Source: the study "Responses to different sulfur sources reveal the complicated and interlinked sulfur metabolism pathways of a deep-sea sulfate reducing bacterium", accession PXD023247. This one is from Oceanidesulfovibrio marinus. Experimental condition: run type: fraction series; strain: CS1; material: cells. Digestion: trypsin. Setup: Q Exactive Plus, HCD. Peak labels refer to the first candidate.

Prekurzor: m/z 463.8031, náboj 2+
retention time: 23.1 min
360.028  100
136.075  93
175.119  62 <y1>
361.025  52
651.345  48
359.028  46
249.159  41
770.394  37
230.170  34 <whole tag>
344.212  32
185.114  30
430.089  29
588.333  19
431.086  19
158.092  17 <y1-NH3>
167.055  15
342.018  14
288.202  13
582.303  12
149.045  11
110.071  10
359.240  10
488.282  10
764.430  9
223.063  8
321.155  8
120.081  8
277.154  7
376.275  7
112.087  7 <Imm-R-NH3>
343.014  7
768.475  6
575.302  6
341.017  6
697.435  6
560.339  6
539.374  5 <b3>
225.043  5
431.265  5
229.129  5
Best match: [+229.1629]-PVIVGGR
Assignment confidence: 25%
Lower-ranked matches: none found